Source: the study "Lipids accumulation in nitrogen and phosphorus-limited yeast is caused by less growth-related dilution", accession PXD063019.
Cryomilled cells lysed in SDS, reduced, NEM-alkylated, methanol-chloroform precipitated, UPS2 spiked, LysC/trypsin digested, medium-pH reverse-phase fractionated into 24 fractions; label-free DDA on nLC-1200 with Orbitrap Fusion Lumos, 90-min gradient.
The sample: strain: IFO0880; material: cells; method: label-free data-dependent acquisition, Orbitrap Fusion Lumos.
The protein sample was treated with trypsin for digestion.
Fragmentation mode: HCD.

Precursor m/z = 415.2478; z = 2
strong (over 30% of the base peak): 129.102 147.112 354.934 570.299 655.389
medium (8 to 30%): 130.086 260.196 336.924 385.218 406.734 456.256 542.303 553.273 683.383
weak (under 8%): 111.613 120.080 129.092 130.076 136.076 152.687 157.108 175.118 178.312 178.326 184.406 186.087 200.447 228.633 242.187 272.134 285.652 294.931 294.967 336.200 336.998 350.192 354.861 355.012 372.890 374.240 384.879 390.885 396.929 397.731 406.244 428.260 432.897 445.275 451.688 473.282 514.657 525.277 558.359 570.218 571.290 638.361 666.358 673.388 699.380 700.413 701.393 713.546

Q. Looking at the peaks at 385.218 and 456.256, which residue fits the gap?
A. The gap amounts to 71.038; the matching residue is alanine (A) at residue mass 71.037.

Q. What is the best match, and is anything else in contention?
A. RDLANLK
How sure: very high, 99%

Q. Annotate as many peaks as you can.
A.
y1	147.11
y2	260.20
y3	374.24
y4	445.28
y5	558.36
y6	673.39
b2	272.13
b3	385.22
b4	456.26
b4²⁺	228.63
b5	570.30
b5²⁺	285.65
b6	683.38
y1-H2O	129.10
y1-NH3	130.09
y2-H2O	242.19
b5-NH3	553.27
b6-NH3	666.36
a4	428.26
a5	542.30
a6	655.39
parent-H2O²⁺	406.24
parent-NH3²⁺	406.73
AN internal	186.09

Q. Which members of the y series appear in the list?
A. y1, y2, y3, y4, y5 and y6.

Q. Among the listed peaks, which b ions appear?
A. b2, b3, b4, b5 and b6.